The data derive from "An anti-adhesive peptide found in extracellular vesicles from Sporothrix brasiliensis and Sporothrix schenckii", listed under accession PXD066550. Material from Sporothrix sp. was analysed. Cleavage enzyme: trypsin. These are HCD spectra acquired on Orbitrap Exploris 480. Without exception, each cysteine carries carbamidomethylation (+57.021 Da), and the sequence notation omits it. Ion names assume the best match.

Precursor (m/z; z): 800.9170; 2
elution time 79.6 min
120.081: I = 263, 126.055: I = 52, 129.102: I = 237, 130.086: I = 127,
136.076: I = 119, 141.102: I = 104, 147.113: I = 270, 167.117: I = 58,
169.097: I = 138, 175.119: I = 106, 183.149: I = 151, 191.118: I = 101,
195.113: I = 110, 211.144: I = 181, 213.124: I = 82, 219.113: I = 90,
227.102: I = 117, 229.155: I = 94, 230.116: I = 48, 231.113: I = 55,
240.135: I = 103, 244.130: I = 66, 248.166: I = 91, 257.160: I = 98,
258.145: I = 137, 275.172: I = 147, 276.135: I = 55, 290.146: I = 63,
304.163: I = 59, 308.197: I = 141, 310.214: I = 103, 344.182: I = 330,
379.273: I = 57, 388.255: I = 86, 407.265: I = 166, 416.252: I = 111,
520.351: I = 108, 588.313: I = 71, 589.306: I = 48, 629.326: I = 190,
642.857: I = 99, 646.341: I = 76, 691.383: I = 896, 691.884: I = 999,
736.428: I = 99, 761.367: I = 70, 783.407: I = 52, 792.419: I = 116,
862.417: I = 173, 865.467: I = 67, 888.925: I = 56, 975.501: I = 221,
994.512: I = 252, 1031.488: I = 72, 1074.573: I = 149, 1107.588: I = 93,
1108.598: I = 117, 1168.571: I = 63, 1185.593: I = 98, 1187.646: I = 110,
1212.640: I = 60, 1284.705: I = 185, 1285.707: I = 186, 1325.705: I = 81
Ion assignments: 147.11 -> y1+ +K; 416.25 -> y4+ +PAT; 1212.64 -> y10+; 1325.71 -> y11+ +L; 276.14 -> b2+ +QF; 1185.59 -> b9+; 129.10 -> y1-H2O+; 130.09 -> y1-NH3+; 1168.57 -> b9-NH3+; 792.42 -> precursor-NH3++; 120.08 -> imm(F)
Interpretation: QFLGWRPWNPATK
Match probability: 55%